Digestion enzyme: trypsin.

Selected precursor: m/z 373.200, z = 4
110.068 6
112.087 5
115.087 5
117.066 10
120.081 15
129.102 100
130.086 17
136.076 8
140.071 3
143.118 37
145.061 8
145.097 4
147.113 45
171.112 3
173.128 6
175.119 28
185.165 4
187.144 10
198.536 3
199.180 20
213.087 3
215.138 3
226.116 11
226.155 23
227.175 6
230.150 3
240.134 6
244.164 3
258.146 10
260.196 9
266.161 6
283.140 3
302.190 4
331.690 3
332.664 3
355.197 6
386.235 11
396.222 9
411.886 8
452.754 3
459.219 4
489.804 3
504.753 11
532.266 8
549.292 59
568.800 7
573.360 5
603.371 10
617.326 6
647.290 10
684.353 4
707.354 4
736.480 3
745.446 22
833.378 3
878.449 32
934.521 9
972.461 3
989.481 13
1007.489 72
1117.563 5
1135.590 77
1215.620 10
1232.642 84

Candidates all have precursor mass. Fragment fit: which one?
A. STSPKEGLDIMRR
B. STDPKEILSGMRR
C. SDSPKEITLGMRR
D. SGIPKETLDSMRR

Answer: D
Matched b and y ions per candidate: 1 for A, 2 for B, 1 for C and 10 for D.

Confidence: secure
Fragment ions: y1 (175.119); y4 (549.292); y5++ (332.664); y7 (878.449); y8 (1007.489); y9 (1135.590); y10 (1232.642); b2 (145.061); b3 (258.146); b4 (355.197); y4-NH3 (532.266); y5-NH3 (647.290); y8-H2O (989.481); y10-NH3 (1215.620); b3-H2O (240.134); a2 (117.066); a3 (230.150); int(GI-CO) (143.118); int(GI) (171.112); int(TL-CO) (187.144); int(TL) (215.138); int(PK) (226.155); int(PKETLD) (684.353); immonium R-NH3 (112.087)